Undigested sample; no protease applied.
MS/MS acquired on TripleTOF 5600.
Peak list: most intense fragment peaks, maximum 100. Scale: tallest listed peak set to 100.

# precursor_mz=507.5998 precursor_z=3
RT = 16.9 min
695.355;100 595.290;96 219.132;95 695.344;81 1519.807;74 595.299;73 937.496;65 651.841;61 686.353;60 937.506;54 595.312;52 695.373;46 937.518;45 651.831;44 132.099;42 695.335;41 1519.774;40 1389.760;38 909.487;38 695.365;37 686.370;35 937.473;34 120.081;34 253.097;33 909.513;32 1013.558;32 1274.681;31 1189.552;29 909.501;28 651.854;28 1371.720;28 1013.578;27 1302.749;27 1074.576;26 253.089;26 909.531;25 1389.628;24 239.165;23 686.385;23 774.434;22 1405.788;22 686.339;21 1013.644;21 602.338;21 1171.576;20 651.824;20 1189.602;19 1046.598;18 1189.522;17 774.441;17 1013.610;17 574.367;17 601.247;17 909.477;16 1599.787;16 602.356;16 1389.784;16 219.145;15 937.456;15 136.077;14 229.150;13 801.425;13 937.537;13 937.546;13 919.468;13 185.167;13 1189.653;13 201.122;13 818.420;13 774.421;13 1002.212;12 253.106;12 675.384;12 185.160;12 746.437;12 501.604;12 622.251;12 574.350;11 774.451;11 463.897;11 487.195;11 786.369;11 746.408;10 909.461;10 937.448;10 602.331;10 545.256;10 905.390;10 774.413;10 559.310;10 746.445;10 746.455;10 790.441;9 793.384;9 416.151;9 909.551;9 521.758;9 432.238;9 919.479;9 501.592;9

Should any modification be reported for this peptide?
No modification to report.

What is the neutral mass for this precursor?
The calculation (m/z − 1.00728) × 3 returns 1519.778 Da.

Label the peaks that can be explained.
219.132  y2
818.420  y7
919.468  y8
432.238  b3
602.338  b5
774.421  b7
937.496  b8
1189.552  b10
595.290  b10(2+)
651.831  b11(2+)
695.344  b12(2+)
201.122  y2-H2O
686.370  b6-NH3
919.479  b8-H2O
1171.576  b10-H2O
686.339  b12-H2O(2+)
909.487  a8
501.592  parent-H2O(3+)
487.195  internal-AYHD
120.081  F immonium
136.077  Y immonium

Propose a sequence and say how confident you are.
FQRGLTAYHDISL
Conf.: secure
Other possibilities: nothing close

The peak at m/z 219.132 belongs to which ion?
The m/z 219.132 peak is y2, meaning the last 2 residues (SL), charge 1+.